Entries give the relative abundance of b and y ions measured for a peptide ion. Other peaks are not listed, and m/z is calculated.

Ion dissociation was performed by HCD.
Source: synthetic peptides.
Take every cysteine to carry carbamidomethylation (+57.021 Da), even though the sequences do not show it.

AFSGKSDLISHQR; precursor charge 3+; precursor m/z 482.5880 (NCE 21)
175.1190 10 <y1> | 219.1128 140 <b2> | 220.6219 30 <y3(2+)> |
264.1379 100 <y4(2+)> | 303.1775 30 <y2> | 306.1448 20 <b3> |
320.6799 40 <y5(2+)> | 377.2219 110 <y6(2+)> | 403.7058 20 <b8(2+)> |
440.2365 70 <y3> | 460.2478 20 <b9(2+)> | 478.2514 50 <y8(2+)> |
503.7638 20 <b10(2+)> | 527.2685 290 <y4> | 542.2989 20 <y9(2+)> |
570.8096 110 <y10(2+)> | 572.2933 10 <b11(2+)> | 614.3256 999 <y11(2+)> |
636.3226 10 <b12(2+)> | 640.3525 40 <y5> | 687.8599 70 <y12(2+)> |
693.3203 70 <b7> | 806.4043 180 <b8> | 919.4883 30 <b9> |
955.4955 10 <y8>

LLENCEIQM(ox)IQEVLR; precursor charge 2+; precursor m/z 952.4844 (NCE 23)
175.1190 430 <y1> | 227.1754 200 <b2> | 288.2030 569 <y2> |
356.2180 110 <b3> | 387.2714 370 <y3> | 470.2609 170 <b4> |
516.3140 500 <y4> | 630.2916 170 <b5> | 644.3726 679 <y5> |
717.8576 100 <y11(2+)> | 757.4567 340 <y6> | 759.3342 290 <b6> |
774.8791 450 <y12(2+)> | 839.4004 509 <y13(2+)> | 872.4182 350 <b7> |
895.9424 120 <y14(2+)> | 904.4921 460 <y7> | 1000.4768 160 <b8> |
1032.5507 999 <y8> | 1145.6348 360 <y9> | 1147.5122 150 <b9> |
1260.5963 220 <b10> | 1274.6772 260 <y10> | 1388.6549 110 <b11> |
1434.7080 130 <y11> | 1517.6974 60 <b12> | 1548.7509 80 <y12> |
1677.7935 20 <y13> | 1729.8500 40 <b14>

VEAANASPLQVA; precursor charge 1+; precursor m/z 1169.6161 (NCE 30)
300.1554 230 <b3> | 317.1819 240 <y3> | 371.1925 90 <b4> |
485.2354 90 <b5> | 527.3188 999 <y5> | 556.2725 260 <b6> |
614.3508 230 <y6> | 643.3046 250 <b7> | 981.5000 60 <b10> |
1080.5684 80 <b11>

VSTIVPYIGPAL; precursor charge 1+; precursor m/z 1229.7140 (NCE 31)
288.1554 60 <b3> | 300.1918 230 <y3> | 357.2133 310 <y4> |
401.2395 400 <b4> | 470.2973 200 <y5> | 500.3079 130 <b5> |
633.3607 50 <y6> | 730.4134 999 <y7> | 760.4240 40 <b7> |
829.4818 110 <y8> | 873.5081 40 <b8> | 930.5295 40 <b9>

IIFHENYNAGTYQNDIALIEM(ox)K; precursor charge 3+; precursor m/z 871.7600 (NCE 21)
147.1128 125 <y1> | 294.1482 250 <y2> | 423.1908 999 <y3> |
536.2748 562 <y4> | 595.8079 125 <y10(2+)> | 630.8040 187 <b11(2+)> |
649.3589 437 <y5> | 677.3396 312 <y11(2+)> | 720.3961 687 <y6> |
754.3882 62 <b6> | 776.3650 187 <b13(2+)> | 791.8927 62 <y14(2+)> |
890.8999 312 <b15(2+)> | 917.4516 187 <b7> | 947.4420 187 <b16(2+)> |
948.5070 312 <y8> | 982.9605 312 <b17(2+)> | 987.4673 187 <y17(2+)> |
1031.4945 375 <b8> | 1039.5026 250 <b18(2+)> | 1062.5499 500 <y9> |
1096.0446 125 <b19(2+)> | 1102.5316 250 <b9> | 1159.5531 187 <b10> |
1160.5659 125 <b20(2+)> | 1190.6085 312 <y10> | 1260.6007 312 <b11> |
1353.6719 125 <y11> | 1423.6641 125 <b12>

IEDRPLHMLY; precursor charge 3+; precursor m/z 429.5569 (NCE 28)
182.0812 420 <y1> | 243.1339 50 <b2> | 257.6346 10 <b4(2+)> |
295.1652 170 <y2> | 426.2057 140 <y3> | 431.2325 999 <b7(2+)> |
465.2549 50 <y7(2+)> | 496.7527 749 <b8(2+)> | 514.2620 20 <b4> |
522.7684 160 <y8(2+)> | 553.2948 70 <b9(2+)> | 563.2646 40 <y4> |
587.2897 699 <y9(2+)> | 611.3148 80 <b5> | 724.3988 210 <b6> |
773.4014 20 <y6> | 861.4577 230 <b7> | 992.4982 50 <b8>

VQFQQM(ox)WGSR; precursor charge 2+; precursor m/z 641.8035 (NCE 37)
175.1190 227 <y1> | 228.1343 999 <b2> | 262.1510 114 <y2> |
319.1725 477 <y3> | 375.2027 91 <b3> | 505.2518 568 <y4> |
652.2872 227 <y5> | 780.3458 272 <y6> | 908.4043 227 <y7> |
1055.4728 409 <y8>

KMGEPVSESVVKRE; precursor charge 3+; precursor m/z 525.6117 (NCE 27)
148.0604 30 <y1> | 260.1427 91 <b2> | 266.1661 121 <y4(2+)> |
304.1616 91 <y2> | 315.7003 91 <y5(2+)> | 359.2163 424 <y6(2+)> |
365.1836 30 <b7(2+)> | 423.7376 61 <y7(2+)> | 432.2565 212 <y3> |
446.2068 182 <b4> | 467.2536 242 <y8(2+)> | 473.2209 61 <b9(2+)> |
531.3250 484 <y4> | 543.2595 121 <b5> | 565.3142 908 <y10(2+)> |
629.8355 30 <y11(2+)> | 630.3933 121 <y5> | 642.3279 151 <b6> |
658.3463 757 <y12(2+)> | 717.4254 212 <y6> | 723.8665 999 <y13(2+)> |
729.3600 91 <b7> | 846.4680 61 <y7> | 858.4026 91 <b8> |
933.5000 151 <y8> | 945.4346 61 <b9> | 1129.6212 30 <y10>

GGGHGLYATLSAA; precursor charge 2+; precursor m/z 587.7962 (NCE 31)
161.0921 799 <y2> | 248.1241 420 <y3> | 357.1719 100 <b8(2+)> |
407.6957 260 <b9(2+)> | 464.2378 200 <b10(2+)> | 479.2361 300 <b6> |
507.7538 300 <b11(2+)> | 642.2994 340 <b7> | 713.3365 689 <b8> |
809.4404 120 <y8> | 814.3842 999 <b9> | 927.4683 529 <b10> |
1014.5003 300 <b11>

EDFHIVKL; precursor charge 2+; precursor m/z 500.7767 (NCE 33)
132.1019 599 <y1> | 245.0768 300 <b2> | 260.1969 921 <y2> |
305.2078 244 <y5(2+)> | 359.2653 300 <y3> | 378.7420 300 <y6(2+)> |
435.2294 333 <b7(2+)> | 436.2554 78 <y7(2+)> | 472.3493 222 <y4> |
529.2042 999 <b4> | 609.4083 211 <y5> | 642.2882 766 <b5> |
756.4767 100 <y6> | 869.4516 178 <b7> | 871.5036 55 <y7>

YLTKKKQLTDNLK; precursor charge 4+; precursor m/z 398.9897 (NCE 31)
147.1128 695 <y1> | 212.1356 87 <b5(3+)> | 260.1969 478 <y2> |
277.1547 261 <b2> | 374.2398 434 <y3> | 405.9188 87 <y10(3+)> |
407.2397 87 <b10(3+)> | 439.6014 652 <y11(3+)> | 477.2961 999 <y12(3+)> |
480.2797 87 <y8(2+)> | 489.2667 695 <y4> | 544.3271 348 <y9(2+)> |
552.8424 43 <b9(2+)> | 590.3144 521 <y5> | 608.3746 391 <y10(2+)> |
610.3559 174 <b10(2+)> | 658.8984 478 <y11(2+)> | 667.3774 130 <b11(2+)> |
703.3985 174 <y6> | 959.5520 87 <y8>

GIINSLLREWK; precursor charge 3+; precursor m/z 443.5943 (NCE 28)
147.1128 40 <y1> | 171.1128 90 <b2> | 333.1921 100 <y2> |
422.7556 20 <y6(2+)> | 466.2716 100 <y7(2+)> | 523.2931 460 <y8(2+)> |
579.8351 999 <y9(2+)> | 618.3358 30 <y4> | 731.4199 60 <y5> |
844.5040 40 <y6> | 931.5359 110 <y7> | 1045.5789 50 <y8>

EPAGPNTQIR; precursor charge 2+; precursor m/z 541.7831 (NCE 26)
175.1190 350 <y1> | 227.1026 40 <b2> | 288.2030 260 <y2> |
298.1397 20 <b3> | 355.1612 20 <b4> | 364.7061 999 <y6(2+)> |
393.2169 739 <y7(2+)> | 416.2616 260 <y3> | 428.7354 539 <y8(2+)> |
477.2618 280 <y9(2+)> | 517.3093 430 <y4> | 631.3522 180 <y5> |
728.4050 779 <y6> | 785.4265 400 <y7> | 856.4636 400 <y8>

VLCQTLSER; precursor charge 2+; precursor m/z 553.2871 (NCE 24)
175.1190 30 <y1> | 213.1598 310 <b2> | 304.1616 30 <y2> |
373.1904 170 <b3> | 391.1936 170 <y3> | 447.2109 999 <y7(2+)> |
501.2490 40 <b4> | 503.7529 300 <y8(2+)> | 504.2776 100 <y4> |
602.2966 40 <b5> | 605.3253 260 <y5> | 715.3807 40 <b6> |
733.3839 350 <y6> | 893.4146 869 <y7> | 1006.4986 60 <y8>